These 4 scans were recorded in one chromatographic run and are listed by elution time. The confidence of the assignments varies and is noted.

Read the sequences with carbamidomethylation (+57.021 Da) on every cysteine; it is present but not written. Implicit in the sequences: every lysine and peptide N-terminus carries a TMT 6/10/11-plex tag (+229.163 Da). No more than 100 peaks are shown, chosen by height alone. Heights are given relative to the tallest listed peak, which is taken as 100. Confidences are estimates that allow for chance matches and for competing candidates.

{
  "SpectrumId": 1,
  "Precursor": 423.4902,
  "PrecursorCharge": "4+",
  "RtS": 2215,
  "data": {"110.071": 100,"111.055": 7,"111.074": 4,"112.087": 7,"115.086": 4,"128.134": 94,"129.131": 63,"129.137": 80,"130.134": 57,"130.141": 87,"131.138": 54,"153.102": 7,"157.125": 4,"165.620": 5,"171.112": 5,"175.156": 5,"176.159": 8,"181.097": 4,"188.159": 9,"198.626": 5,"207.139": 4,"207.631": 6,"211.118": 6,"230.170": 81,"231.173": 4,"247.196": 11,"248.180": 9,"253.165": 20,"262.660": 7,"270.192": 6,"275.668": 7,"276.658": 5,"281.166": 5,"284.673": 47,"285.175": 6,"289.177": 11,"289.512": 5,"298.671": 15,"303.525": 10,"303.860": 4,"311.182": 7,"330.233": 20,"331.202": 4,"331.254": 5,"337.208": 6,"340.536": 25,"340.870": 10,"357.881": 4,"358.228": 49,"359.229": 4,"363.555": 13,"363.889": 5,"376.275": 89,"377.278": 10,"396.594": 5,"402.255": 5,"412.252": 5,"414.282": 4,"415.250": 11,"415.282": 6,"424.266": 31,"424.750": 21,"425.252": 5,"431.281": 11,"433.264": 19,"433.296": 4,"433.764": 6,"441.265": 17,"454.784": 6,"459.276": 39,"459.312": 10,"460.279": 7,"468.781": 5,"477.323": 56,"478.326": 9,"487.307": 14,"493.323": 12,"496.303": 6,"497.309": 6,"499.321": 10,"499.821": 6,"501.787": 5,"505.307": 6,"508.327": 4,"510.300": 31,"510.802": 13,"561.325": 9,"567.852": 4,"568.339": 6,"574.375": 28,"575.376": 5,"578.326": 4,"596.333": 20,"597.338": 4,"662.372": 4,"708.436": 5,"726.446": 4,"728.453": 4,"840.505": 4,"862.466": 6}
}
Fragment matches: 376.275 y1 +K, 477.323 y2 +T, 574.375 y3 +P, 358.228 b1 +Q, 459.276 b2 +T, 596.333 b3 +H, 298.671 b3 2+, 433.264 b5 2+ +LR, 289.177 b5 3+, 468.781 b6 2+ +A, 459.312 y2-H2O, 728.453 y5-H3PO4, 499.321 y7-H3PO4 2+, 567.852 y8-H3PO4 2+, 441.265 b2-H2O, 578.326 b3-H2O, 510.300 b7-H3PO4 2+, 330.233 a1, 431.281 a2, 568.339 a3, 270.192 int. LR, 110.071 imm. H, 112.087 imm. R-NH3, 230.170 intact tag, 128.134 reporter, 129.131 reporter, 129.137 reporter, 130.134 reporter, 130.141 reporter, 131.138 reporter, 111.074 imm. H isotope, 231.173 intact tag isotope, 289.512 b5 3+ isotope, 359.229 b1 isotope, 377.278 y1 isotope, 433.764 b5 2+ isotope, 460.279 b2 isotope, 478.326 y2 isotope, 499.821 y7-H3PO4 2+ isotope, 510.802 b7-H3PO4 2+ isotope, 575.376 y3 isotope, 597.338 b3 isotope
Sequence: QTHLRAT(ph)PTK
P(correct): 99%
Other contenders: none
Mods: phosphorylation on T7
Order taken from the database: L4-R5

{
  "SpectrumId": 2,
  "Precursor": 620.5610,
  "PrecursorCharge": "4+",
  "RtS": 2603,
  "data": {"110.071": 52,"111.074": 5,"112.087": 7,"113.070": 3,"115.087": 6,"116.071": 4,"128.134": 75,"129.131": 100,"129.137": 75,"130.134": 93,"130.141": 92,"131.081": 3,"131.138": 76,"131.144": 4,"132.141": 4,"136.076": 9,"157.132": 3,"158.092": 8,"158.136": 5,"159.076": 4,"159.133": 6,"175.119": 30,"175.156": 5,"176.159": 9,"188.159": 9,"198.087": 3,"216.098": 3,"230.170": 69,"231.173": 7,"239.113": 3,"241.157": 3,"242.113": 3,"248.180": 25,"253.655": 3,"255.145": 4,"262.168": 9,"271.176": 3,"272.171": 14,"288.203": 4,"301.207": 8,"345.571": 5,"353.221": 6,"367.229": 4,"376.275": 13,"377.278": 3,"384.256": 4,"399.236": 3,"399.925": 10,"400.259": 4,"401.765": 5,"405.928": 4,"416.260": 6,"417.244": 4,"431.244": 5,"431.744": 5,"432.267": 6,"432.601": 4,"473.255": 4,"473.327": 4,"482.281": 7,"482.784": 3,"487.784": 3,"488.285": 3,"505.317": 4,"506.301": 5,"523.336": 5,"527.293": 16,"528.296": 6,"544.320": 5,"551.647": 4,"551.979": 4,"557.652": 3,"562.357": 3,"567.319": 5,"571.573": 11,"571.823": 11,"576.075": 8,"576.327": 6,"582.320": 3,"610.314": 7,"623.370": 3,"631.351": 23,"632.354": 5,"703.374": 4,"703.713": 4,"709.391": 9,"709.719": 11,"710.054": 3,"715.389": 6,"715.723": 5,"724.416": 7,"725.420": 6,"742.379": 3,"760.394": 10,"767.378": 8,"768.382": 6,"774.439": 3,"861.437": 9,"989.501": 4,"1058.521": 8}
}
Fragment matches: 175.119 y1 +R, 288.203 y2 +I, 416.260 y3 +Q, 544.320 y4 +Q, 631.351 y5 +S, 760.394 y6 +E, 861.437 y7 +T, 989.501 y8 +Q, 367.229 b1 +H, 262.168 b2 2+ +R, 158.092 y1-NH3, 271.176 y2-NH3, 399.236 y3-NH3, 527.293 y4-NH3, 742.379 y6-H2O, 1058.521 y9-H3PO4, 505.317 b2-H2O, 506.301 b2-NH3, 253.655 b2-NH3 2+, 353.221 b4-H3PO4 2+, 110.071 imm. H, 112.087 imm. R-NH3, 136.076 imm. Y, 230.170 intact tag, 128.134 reporter, 129.131 reporter, 129.137 reporter, 130.134 reporter, 130.141 reporter, 131.138 reporter, 131.144 reporter, 111.074 imm. H isotope, 132.141 reporter isotope, 231.173 intact tag isotope, 528.296 y4-NH3 isotope, 632.354 y5 isotope
Sequence: HRIS(ph)KYS(ph)QTESQQIR
P(correct): 80%
Other contenders: HRIS(ph)KY(ph)SQTESQQIR (confidence 10%); HRISKY(ph)S(ph)QTESQQIR (confidence 10%)
The doubt is over which residue is modified.

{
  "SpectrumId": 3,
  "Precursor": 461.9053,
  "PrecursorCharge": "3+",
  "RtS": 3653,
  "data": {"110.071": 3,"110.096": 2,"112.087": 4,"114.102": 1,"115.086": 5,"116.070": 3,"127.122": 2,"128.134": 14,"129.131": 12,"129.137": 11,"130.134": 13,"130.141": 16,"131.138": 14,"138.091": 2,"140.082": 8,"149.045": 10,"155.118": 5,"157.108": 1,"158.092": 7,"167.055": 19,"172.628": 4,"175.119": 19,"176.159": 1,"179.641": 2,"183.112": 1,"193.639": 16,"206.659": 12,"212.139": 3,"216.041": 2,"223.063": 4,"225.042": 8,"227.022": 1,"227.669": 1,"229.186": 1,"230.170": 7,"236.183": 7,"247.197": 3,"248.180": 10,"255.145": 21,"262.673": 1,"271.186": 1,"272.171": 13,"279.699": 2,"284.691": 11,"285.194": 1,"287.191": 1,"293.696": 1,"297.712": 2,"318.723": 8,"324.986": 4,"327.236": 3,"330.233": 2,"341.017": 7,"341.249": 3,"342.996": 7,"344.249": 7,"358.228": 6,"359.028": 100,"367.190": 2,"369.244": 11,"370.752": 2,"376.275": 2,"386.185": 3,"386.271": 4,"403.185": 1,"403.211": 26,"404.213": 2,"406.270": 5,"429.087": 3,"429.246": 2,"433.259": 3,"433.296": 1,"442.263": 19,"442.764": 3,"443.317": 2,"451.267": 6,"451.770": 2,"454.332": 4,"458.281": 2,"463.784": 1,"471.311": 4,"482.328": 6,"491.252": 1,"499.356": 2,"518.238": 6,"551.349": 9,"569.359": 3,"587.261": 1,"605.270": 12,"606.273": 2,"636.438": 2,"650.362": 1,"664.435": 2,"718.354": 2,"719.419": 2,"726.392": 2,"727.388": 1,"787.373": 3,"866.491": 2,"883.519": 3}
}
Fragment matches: 175.119 y1 +R, 272.171 y2 +P, 403.211 y3 +M, 518.238 y4 +D, 605.270 y5 +S, 718.354 y6 +L, 386.271 b1 +R, 193.639 b1 2+, 499.356 b2 +I, 491.252 b6 2+, 157.108 y1-H2O, 158.092 y1-NH3, 255.145 y2-NH3, 386.185 y3-NH3, 587.261 y5-H2O, 787.373 y7-H3PO4, 482.328 b2-NH3, 284.691 b3-H3PO4 2+, 883.519 b6-H3PO4, 442.263 b6-H3PO4 2+, 429.246 precursor-H3PO4 3+, 112.087 imm. R-NH3, 230.170 intact tag, 127.122 reporter, 128.134 reporter, 129.131 reporter, 129.137 reporter, 130.134 reporter, 130.141 reporter, 131.138 reporter, 285.194 b3-H3PO4 2+ isotope, 404.213 y3 isotope, 442.764 b6-H3PO4 2+ isotope, 606.273 y5 isotope
Sequence: RIS(ph)LSDMPR
P(correct): 98%
Other contenders: none
Mods: phosphorylation on S3
Order taken from the database: none

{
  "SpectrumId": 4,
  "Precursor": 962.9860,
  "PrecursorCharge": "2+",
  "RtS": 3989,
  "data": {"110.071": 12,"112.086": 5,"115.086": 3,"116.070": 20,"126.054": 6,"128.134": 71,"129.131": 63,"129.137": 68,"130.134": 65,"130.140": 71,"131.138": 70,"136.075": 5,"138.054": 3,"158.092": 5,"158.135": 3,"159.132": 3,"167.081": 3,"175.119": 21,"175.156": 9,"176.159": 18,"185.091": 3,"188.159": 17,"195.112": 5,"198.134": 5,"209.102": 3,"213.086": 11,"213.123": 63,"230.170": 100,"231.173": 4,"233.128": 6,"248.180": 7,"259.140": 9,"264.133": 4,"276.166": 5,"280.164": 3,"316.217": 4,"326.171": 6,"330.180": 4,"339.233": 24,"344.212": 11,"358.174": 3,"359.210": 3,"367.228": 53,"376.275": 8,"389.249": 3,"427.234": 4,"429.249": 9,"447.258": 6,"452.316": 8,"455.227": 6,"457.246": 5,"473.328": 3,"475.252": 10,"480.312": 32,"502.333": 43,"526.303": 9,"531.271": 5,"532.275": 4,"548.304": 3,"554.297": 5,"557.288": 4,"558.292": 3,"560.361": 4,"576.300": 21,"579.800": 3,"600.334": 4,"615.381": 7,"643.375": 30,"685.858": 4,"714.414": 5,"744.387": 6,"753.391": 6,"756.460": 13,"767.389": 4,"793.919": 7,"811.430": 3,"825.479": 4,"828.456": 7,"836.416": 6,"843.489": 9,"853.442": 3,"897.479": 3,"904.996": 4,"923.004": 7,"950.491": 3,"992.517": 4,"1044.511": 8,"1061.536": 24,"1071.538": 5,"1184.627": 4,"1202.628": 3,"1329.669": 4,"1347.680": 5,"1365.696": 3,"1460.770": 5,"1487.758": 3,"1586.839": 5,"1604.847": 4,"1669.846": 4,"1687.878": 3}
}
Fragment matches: 175.119 y1 +R, 276.166 y2 +T, 389.249 y3 +I, 502.333 y4 +L, 714.414 y6 +PD, 828.456 y7 +N, 367.228 b1 +H, 480.312 b2 +L, 643.375 b3 +Y, 756.460 b4 +I, 843.489 b5 +S, 158.092 y1-NH3, 259.140 y2-NH3, 600.334 y5-NH3, 811.430 y7-NH3, 897.479 y8-H3PO4, 1071.538 y10-H3PO4, 1184.627 y11-H3PO4, 1347.680 y12-H3PO4, 1460.770 y13-H3PO4, 825.479 b5-H2O, 339.233 a1, 452.316 a2, 615.381 a3, 326.171 int. PDL, 110.071 imm. H, 112.086 imm. R-NH3, 136.075 imm. Y, 230.170 intact tag, 128.134 reporter, 129.131 reporter, 129.137 reporter, 130.134 reporter, 130.140 reporter, 131.138 reporter, 231.173 intact tag isotope
Sequence: HLYISSS(ph)NPDLITR
P(correct): 85%
Other contenders: HLYISS(ph)SNPDLITR (confidence 10%)
The doubt is over which residue is modified.
Mods: phosphorylation on S7
Order taken from the database: S6-S7, P9-D10

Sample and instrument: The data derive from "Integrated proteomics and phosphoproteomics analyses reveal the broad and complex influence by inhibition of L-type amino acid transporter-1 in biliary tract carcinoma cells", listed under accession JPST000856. Material from Homo sapiens was analysed. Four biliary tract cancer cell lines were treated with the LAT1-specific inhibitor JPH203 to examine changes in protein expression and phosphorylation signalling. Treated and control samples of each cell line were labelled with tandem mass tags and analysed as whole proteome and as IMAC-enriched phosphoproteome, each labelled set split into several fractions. Sample conditions: strain: KKU-100; material: biliary tract cancer cells; extract: IMAC phosphopeptide enrichment. Proteolysis was carried out with trypsin. Which instrument? Q Exactive.